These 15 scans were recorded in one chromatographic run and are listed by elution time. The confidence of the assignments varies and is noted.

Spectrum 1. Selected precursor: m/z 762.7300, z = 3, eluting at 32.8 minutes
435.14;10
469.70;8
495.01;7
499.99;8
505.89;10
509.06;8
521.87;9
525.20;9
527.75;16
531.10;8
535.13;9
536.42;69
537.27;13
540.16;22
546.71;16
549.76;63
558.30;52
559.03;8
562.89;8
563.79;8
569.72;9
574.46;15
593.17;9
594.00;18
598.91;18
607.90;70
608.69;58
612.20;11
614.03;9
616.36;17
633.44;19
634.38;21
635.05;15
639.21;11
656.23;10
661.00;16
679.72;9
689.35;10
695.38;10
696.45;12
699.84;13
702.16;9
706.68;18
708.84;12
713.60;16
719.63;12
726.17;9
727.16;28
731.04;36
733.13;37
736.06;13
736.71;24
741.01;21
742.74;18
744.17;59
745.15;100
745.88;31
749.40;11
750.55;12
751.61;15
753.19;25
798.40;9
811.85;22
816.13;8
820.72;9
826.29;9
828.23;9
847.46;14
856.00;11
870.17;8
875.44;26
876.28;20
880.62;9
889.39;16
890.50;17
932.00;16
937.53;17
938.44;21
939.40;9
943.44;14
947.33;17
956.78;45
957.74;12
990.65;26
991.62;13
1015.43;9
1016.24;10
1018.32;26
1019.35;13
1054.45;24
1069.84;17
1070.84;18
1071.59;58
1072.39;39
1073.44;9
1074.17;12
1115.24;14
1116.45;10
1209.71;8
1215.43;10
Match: KAVEAGDQSASAVPSQGQSINIK picked at isotope +1 (0.60)
Peaks accounted for: 536.42 y10++ | 558.30 b12++ | 574.46 y5 | 607.90 b13++ | 699.84 b15++ | 744.17 y15++ | 956.78 b20++ | 1071.59 y10

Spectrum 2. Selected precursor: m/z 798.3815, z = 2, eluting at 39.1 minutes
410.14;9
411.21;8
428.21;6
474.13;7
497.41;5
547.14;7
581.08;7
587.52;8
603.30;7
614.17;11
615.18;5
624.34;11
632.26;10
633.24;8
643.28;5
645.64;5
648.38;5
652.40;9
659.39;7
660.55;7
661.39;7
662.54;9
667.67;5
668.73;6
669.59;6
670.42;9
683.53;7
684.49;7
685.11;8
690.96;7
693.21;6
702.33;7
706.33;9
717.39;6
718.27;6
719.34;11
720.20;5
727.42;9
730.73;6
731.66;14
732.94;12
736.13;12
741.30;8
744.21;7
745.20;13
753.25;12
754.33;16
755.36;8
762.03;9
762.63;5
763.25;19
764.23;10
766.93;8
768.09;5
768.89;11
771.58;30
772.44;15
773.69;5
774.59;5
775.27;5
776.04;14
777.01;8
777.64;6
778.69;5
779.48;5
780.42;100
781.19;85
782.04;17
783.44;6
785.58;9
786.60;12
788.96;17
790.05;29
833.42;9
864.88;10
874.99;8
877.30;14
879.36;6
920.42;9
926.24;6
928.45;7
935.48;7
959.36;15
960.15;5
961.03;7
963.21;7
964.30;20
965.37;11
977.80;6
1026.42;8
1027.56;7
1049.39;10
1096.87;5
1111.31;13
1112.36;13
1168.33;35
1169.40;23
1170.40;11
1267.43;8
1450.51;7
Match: GTVAVGFSTNDN(+0.98)GEVK (0.70); GTVAVGFSTN(+0.98)DNGEVK (0.20)
Peaks accounted for for the leading candidate: 410.14 b5-H2O | 428.21 b5 | 547.14 y5 | 614.17 b7-H2O | 615.18 b7-H2O isotope | 632.26 b7 | 719.34 b8 or y14++ | 776.04 y7 | 777.01 y7 isotope | 877.30 y8 | 964.30 y9 | 965.37 y9 isotope | 1049.39 b11 | 1111.31 y10 | 1168.33 y11 | 1169.40 y11 isotope | 1267.43 y12

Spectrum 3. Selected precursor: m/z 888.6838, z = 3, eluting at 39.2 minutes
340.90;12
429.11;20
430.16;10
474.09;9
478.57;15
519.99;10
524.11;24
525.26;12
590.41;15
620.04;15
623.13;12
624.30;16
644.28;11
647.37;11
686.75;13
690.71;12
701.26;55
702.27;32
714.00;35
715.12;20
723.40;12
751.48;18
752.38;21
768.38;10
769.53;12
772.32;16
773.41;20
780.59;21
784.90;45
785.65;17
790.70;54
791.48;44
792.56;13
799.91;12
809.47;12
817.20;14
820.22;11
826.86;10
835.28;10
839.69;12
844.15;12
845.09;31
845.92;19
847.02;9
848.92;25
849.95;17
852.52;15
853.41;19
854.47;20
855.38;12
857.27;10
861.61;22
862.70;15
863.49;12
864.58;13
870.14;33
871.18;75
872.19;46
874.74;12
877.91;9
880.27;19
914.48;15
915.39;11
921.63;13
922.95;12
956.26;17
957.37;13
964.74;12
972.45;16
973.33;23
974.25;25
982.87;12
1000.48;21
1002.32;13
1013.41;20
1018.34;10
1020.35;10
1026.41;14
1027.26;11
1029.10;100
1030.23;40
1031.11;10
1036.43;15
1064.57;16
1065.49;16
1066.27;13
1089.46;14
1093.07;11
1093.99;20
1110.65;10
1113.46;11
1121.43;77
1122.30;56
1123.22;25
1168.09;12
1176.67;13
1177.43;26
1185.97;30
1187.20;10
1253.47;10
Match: MYQGGAGGDMGGAMDDDGPSAGGASGAGPK + a sodium ion in place of a proton (+21.982 Da) (site open) (0.90)
Peaks accounted for: 429.11 y5 | 644.28 y8 | 690.71 y16++ | 701.26 y9 | 702.27 y9 isotope | 772.32 y10 | 848.92 y20++ | 914.48 y21++ | 1000.48 y23++ | 1013.41 y13 | 1029.10 y24++ | 1064.57 y25++ | 1093.07 y26++ | 1121.43 y27++

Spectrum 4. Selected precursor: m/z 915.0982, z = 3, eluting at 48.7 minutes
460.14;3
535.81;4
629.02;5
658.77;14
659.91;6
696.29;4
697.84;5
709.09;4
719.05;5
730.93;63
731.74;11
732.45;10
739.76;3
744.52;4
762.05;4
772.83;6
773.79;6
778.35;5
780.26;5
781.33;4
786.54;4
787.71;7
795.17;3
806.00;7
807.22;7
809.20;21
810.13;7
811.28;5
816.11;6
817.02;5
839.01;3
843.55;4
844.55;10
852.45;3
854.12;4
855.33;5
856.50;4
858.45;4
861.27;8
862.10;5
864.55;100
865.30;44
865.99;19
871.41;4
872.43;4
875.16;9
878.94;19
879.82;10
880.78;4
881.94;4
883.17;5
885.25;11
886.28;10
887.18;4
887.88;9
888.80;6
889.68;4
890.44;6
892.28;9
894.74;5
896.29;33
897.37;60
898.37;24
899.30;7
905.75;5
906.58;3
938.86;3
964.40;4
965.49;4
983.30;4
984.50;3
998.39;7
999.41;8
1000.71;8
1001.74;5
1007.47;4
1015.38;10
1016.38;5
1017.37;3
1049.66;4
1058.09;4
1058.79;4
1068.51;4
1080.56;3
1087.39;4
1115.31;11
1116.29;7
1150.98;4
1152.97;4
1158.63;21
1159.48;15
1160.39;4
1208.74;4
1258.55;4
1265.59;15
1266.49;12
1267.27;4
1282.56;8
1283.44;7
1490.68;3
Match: VLDVSNNC(+57.02)IPGLPC(+57.02)QRPTQEC(+57.02)ER picked at isotope +1 (0.90)
Explained intensity: 27%
Peaks accounted for: 730.93 y11++ | 864.55 y14++ | 885.25 b8-NH3 | 1015.38 b9 | 1016.38 b9 isotope | 1058.09 y17++ | 1115.31 y18++ | 1158.63 y19++ | 1265.59 y21++ | 1282.56 b12 | 1283.44 b12 isotope

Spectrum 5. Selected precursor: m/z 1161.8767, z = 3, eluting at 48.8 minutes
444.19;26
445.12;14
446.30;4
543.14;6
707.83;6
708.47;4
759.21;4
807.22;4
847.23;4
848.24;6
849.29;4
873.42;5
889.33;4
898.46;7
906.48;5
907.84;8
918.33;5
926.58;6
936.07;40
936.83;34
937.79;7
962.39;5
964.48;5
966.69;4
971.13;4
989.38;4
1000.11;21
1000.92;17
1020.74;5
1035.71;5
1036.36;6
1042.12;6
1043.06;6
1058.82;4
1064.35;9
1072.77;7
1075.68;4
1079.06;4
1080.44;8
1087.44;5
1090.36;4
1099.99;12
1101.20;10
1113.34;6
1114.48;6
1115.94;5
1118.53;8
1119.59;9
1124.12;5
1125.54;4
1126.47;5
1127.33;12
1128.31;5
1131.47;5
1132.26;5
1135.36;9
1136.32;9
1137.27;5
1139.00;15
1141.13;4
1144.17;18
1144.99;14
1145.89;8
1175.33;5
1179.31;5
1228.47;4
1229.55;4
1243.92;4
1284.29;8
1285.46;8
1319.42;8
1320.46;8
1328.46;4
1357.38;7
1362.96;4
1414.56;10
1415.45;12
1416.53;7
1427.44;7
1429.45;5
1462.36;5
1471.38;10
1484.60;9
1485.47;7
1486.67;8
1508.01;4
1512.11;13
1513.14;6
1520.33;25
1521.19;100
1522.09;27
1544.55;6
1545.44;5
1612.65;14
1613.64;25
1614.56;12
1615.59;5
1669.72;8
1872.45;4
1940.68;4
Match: AVVEEAVEAKEEAEQPTEEPAAEEASSEVPAEK picked at isotope +1 (0.50)
Peaks accounted for: 444.19 y4 | 543.14 y5 | 759.21 y7 | 898.46 b9 | 936.07 y18++ | 1000.11 y19++ | 1064.35 y20++ | 1099.99 y21++ | 1175.33 y11 | 1228.47 y12-H2O | 1328.46 y25++ | 1414.56 y14 | 1484.60 b14 | 1485.47 b14 isotope | 1520.33 b29++ | 1612.65 b15

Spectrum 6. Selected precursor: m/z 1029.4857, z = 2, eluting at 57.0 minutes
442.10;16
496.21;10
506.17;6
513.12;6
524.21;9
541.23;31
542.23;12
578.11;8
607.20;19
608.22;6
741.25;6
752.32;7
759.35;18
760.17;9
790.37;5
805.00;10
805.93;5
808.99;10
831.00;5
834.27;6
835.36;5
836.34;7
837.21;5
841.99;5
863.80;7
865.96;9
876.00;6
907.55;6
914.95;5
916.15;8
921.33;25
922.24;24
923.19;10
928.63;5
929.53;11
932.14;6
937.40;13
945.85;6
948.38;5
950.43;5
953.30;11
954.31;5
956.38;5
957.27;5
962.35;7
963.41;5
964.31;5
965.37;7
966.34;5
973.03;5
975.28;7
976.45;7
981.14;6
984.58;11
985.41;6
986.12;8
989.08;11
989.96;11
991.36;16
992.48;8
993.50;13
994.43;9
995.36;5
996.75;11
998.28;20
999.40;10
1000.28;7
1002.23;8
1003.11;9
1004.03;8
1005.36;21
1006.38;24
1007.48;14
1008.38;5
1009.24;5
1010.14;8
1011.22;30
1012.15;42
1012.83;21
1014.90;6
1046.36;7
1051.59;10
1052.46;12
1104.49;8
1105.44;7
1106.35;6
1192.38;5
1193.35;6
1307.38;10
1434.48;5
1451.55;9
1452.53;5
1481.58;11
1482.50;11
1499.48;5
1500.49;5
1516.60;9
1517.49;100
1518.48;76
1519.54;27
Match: VDLNVPLDDN(+0.98)QNITDDTR (0.60); VDLNVPLDDNQN(+0.98)ITDDTR (0.25); VDLNVPLDDNQ(+0.98)NITDDTR (0.10)
Peaks accounted for for the leading candidate: 442.10 b4 | 506.17 y4 | 524.21 b5-NH3 | 541.23 b5 | 542.23 b5 isotope | 607.20 y5 | 608.22 y5 isotope | 759.35 y13++ | 808.99 y14++ | 834.27 y7 | 865.96 y15++ | 962.35 y8 | 964.31 b9-NH3 | 1192.38 y10 | 1307.38 y11 | 1451.55 b13 | 1452.53 b13 isotope | 1499.48 y13-H2O | 1500.49 y13-NH3 | 1517.49 y13 | 1518.48 y13 isotope

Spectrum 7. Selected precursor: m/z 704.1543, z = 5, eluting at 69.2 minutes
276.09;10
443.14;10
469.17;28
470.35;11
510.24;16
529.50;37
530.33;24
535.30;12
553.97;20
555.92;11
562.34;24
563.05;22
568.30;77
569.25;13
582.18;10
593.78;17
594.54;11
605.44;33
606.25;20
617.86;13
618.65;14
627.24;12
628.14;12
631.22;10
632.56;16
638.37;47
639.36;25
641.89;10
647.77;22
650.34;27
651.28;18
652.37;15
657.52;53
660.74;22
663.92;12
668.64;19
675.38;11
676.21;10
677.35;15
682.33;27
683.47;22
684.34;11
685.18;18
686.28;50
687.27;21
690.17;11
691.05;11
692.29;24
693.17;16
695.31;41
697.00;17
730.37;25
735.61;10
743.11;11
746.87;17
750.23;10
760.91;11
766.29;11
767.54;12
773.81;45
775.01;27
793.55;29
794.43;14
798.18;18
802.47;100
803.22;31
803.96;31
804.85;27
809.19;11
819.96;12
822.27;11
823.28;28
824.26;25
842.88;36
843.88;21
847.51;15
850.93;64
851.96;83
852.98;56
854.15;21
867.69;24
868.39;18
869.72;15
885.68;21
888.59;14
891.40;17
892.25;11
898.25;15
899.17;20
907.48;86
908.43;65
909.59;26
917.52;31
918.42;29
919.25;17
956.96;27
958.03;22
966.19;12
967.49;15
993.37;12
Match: HELGMNYNFIRPDLIVGSC(+57.02)LQSPEDVDKLR picked at isotope +1 (0.99)
Explained intensity: 23%
Peaks accounted for: 568.30 b5 | 569.25 b5 isotope | 605.44 b15+++ | 657.52 b17+++ | 682.33 b6 | 802.47 y14++ | 850.93 b14++ | 851.96 y15++ | 907.48 b15++

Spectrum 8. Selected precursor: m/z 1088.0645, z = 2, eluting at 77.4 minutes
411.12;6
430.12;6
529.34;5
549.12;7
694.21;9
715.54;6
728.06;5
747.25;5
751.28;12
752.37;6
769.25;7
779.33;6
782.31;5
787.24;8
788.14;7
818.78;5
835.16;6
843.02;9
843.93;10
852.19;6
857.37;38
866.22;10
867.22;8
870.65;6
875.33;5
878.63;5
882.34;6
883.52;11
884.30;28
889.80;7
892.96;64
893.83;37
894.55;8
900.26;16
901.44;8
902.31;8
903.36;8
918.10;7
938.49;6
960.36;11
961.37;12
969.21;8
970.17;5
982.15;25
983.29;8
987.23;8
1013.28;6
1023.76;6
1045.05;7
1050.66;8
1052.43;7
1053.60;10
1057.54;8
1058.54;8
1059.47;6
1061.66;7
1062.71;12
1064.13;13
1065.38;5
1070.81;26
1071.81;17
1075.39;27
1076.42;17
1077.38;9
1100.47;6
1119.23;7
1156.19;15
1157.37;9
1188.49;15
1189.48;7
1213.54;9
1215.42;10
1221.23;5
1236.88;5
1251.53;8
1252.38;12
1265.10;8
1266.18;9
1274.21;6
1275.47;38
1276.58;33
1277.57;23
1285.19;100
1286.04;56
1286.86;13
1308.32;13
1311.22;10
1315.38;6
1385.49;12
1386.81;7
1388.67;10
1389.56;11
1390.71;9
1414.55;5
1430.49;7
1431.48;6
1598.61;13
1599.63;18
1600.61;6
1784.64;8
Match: VISEGDWLSLN(+0.98)GSTGEVILGK (0.98)
Explained intensity: 26%
Peaks accounted for: 411.12 b4-H2O | 430.12 y4 | 529.34 y5 | 769.25 b7-H2O | 787.24 b7 | 882.34 b8-H2O | 900.26 b8 | 901.44 b8 isotope | 903.36 y9 | 938.49 y18++ | 960.36 y10 | 969.21 b9-H2O | 970.17 b9-H2O isotope | 982.15 y19++ | 987.23 b9 | 1057.54 y11-H2O | 1075.39 y11 | 1076.42 y11 isotope | 1100.47 b10 | 1188.49 y12 | 1189.48 y12 isotope | 1215.42 b11 | 1275.47 y13 | 1276.58 y13 isotope | 1388.67 y14 | 1389.56 y14 isotope

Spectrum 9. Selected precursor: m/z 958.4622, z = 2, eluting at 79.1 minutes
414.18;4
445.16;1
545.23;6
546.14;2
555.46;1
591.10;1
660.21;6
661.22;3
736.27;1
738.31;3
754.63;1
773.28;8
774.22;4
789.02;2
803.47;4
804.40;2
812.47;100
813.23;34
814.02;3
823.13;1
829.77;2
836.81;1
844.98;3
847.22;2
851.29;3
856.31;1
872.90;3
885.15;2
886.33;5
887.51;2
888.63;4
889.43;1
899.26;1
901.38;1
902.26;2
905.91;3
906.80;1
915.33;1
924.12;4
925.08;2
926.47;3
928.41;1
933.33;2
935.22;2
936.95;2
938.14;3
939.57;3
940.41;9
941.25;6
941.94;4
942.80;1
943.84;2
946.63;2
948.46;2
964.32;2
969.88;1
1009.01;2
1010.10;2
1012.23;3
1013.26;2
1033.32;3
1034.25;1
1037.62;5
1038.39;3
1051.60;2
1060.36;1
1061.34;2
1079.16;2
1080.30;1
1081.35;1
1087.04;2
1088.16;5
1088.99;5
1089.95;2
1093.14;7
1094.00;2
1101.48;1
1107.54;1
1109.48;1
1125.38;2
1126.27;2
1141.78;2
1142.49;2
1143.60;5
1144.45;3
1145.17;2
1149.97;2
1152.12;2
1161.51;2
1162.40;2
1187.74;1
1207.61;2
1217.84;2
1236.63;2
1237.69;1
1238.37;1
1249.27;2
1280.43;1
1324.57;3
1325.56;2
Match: EYPNSYQ(+0.98)FIIDMPGLK (0.65); EYPN(+0.98)SYQFIIDMPGLK (0.30)
Peaks accounted for for the leading candidate: 414.18 y4 | 545.23 y5 | 546.14 y5 isotope | 660.21 y6 | 661.22 y6 isotope | 773.28 y7 | 774.22 y7 isotope | 812.47 y14++ | 886.33 y8 | 887.51 y8 isotope | 1012.23 b8-H2O | 1125.38 b9-H2O | 1126.27 b9-H2O isotope

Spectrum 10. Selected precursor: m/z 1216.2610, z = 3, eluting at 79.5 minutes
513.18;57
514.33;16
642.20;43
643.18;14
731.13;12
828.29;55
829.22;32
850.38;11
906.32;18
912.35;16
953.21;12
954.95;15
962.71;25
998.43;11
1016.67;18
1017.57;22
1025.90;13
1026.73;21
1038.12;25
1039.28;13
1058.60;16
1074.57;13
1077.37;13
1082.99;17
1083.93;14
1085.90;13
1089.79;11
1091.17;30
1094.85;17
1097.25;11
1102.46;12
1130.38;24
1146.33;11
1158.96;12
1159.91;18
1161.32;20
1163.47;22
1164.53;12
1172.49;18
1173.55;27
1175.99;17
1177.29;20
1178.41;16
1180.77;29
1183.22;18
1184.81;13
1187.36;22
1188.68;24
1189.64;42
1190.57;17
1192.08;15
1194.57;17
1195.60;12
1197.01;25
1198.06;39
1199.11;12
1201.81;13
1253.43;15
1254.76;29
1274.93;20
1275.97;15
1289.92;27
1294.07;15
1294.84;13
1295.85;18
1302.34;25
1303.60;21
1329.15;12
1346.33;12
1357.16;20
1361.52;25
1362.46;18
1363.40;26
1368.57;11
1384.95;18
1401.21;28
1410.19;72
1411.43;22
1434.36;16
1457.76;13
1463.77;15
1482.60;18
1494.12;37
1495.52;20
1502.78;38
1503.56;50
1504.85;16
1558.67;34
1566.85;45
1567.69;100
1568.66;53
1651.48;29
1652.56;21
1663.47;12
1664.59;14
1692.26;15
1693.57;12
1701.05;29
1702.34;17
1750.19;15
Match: HALPSGEGANYGVDINTGGIADSFNNFVWEPAVVK picked at isotope +1 (0.65); HALPSGEGANYGVDINTGGIADSFNN(+0.98)FVWEPAVVK (0.10); HALPSGEGANYGVDINTGGIADSFN(+0.98)NFVWEPAVVK (0.05); HALPSGEGANYGVDIN(+0.98)TGGIADSFNNFVWEPAVVK (0.05)
Peaks accounted for for the leading candidate: 513.18 y5 | 514.33 y5 isotope | 642.20 y6 | 643.18 y6 isotope | 828.29 y7 | 829.22 y7 isotope | 906.32 a10 or b19++ | 1025.90 y19++ | 1074.57 y9 or y20-NH3++ | 1082.99 y20++ | 1172.49 b24++ | 1197.01 y22++ | 1253.43 b13 | 1274.93 y24++ | 1502.78 b29++ | 1567.69 b30++ | 1750.19 b34++

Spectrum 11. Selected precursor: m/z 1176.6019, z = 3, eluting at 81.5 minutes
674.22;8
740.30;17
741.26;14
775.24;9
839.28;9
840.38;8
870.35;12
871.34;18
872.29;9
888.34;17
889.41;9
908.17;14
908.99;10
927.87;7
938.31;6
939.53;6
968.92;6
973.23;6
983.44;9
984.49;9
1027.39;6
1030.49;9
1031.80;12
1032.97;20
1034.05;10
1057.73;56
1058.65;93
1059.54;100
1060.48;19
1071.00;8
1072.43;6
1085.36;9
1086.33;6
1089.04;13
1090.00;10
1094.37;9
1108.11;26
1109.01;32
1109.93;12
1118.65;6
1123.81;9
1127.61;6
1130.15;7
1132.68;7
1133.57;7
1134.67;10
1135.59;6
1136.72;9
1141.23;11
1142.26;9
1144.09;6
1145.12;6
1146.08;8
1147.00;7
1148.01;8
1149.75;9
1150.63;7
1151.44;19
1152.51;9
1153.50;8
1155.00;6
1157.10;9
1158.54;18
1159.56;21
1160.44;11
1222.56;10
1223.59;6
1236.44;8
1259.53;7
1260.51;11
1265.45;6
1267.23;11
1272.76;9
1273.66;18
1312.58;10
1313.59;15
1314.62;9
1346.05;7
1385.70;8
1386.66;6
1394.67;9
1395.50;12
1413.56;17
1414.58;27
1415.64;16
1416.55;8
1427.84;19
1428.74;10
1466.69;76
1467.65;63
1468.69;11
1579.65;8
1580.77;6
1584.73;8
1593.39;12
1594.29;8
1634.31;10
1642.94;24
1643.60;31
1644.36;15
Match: KIEMTAPVITEVTPSDGPLC(+57.02)QSSFVVSFYVPK picked at isotope +1 (0.80)
Peaks accounted for: 674.22 b6 | 740.30 y6 | 839.28 y7 | 870.35 b8 | 908.17 y16++ | 983.44 b9 | 1057.73 y19++ | 1108.11 y20++ | 1134.67 b21++ | 1222.56 y22++ | 1259.53 y11 | 1272.76 y23++ | 1312.58 b12 | 1643.60 y30++

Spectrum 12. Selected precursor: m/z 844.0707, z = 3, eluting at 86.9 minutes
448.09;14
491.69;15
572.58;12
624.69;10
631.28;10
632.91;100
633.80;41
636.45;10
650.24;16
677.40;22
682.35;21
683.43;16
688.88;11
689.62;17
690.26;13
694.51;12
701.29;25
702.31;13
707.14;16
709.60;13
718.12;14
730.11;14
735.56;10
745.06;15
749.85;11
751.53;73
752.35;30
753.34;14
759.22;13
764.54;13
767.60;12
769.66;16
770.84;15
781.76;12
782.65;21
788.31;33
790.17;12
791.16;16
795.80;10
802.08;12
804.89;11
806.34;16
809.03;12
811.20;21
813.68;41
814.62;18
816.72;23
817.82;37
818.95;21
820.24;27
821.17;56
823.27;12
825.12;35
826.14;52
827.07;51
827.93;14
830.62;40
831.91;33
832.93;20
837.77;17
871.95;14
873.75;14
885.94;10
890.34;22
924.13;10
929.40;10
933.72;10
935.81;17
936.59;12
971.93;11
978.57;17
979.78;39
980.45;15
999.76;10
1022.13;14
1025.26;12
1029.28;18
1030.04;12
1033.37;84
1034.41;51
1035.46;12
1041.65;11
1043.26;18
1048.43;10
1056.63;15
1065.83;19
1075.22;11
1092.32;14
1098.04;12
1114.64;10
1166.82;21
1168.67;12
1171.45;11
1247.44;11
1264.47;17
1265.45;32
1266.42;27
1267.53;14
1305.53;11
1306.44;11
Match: QDAFTLDVFEVPQGSGSGFVWDK picked at isotope +1 (0.60)
Peaks accounted for: 632.91 y12++ | 694.51 y5 | 751.53 y6 | 752.35 y6 isotope | 817.82 b15++ | 890.34 b8 or b17++ | 1041.65 b20++ | 1265.45 b11 | 1266.42 b11 isotope

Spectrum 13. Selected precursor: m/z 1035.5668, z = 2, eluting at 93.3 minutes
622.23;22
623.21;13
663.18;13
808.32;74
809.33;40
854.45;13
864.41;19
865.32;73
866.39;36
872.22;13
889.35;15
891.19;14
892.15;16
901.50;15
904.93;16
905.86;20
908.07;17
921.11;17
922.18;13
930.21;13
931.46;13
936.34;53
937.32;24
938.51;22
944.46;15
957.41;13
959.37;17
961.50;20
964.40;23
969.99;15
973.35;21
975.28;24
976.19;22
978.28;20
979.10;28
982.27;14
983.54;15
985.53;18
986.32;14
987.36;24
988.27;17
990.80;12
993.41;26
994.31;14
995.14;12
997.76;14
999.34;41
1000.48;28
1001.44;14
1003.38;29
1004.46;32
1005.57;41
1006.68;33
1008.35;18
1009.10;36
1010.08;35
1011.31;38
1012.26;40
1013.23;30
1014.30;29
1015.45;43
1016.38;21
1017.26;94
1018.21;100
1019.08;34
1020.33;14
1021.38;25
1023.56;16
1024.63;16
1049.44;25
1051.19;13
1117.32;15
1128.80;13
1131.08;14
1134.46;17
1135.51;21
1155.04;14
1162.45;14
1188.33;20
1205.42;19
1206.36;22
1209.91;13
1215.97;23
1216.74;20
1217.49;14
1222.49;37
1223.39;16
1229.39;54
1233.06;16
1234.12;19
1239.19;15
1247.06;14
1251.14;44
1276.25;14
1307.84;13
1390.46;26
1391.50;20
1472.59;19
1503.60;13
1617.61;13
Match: GGPVAANINNLLAGWTQVFK (0.90)
Explained intensity: 22%
Peaks accounted for: 622.23 y5 | 663.18 b8-NH3 | 808.32 y6 | 809.33 y6 isotope | 865.32 y7 | 866.39 y7 isotope | 936.34 y8 | 937.32 y8 isotope | 1003.38 b11-H2O | 1021.38 b11 | 1049.44 y9 | 1134.46 b12 | 1162.45 y10 | 1205.42 b13 | 1390.46 y12 | 1391.50 y12 isotope | 1503.60 y13 | 1617.61 y14

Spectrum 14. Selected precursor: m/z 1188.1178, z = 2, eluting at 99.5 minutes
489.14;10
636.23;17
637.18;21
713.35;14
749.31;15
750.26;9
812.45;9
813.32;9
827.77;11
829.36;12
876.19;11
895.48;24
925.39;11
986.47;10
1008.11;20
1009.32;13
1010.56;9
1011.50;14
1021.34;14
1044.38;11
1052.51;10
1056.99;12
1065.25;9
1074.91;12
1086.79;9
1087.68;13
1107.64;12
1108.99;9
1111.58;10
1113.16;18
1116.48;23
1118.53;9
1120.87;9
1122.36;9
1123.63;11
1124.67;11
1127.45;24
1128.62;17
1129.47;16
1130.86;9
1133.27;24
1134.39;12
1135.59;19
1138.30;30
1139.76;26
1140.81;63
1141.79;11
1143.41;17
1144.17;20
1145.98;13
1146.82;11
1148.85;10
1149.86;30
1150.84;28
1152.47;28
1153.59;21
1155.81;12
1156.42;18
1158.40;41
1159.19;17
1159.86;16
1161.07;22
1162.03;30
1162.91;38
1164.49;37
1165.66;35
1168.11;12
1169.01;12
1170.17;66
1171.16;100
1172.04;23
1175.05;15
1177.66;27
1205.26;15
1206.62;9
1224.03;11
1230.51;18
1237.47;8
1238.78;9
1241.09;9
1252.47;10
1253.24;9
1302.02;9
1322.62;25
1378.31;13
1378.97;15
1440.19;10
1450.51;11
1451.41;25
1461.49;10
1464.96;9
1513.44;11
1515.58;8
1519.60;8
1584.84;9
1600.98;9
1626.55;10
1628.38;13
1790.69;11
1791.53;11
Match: IEIDDPQ(+0.98)IQAIEFLIFNEAR (0.55); IEIDDPQIQAIEFLIFNEAR picked at isotope +1 (0.05)
Peaks accounted for for the leading candidate: 489.14 y4 | 636.23 y5 | 749.31 y6 | 750.26 y6 isotope | 812.45 b7 | 895.48 y15++ | 925.39 b8 | 1124.67 b10 | 1237.47 b11 | 1322.62 y11

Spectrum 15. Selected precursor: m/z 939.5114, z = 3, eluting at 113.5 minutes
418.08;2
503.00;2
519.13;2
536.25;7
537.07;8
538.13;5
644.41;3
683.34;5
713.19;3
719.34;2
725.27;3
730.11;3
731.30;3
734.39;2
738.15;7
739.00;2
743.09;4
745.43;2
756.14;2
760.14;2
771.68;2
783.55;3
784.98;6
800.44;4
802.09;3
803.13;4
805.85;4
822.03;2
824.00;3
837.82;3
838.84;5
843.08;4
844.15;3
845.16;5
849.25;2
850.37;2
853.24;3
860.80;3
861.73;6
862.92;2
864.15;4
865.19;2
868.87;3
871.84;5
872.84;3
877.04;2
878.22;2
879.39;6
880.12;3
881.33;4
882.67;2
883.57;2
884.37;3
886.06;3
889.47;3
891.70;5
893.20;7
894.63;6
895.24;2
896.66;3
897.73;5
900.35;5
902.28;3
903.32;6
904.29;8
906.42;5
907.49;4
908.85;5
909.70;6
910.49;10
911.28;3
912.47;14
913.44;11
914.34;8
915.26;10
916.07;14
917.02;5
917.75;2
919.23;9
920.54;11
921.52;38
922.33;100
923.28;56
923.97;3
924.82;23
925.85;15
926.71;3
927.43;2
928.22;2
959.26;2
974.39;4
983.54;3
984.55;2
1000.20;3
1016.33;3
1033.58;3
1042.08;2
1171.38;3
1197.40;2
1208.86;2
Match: AAGMALETLAGVISLASADVDQSLIGTLK picked at isotope +1 (0.35)
Peaks accounted for: 745.43 b8 | 912.47 b20-H2O++ or b10-NH3 | 915.26 y18++ | 921.52 b20++

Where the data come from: Proteolysis was carried out with trypsin. The spectra were recorded with CID fragmentation. Fragments were measured at unit resolution, so match them within 0.5 m/z.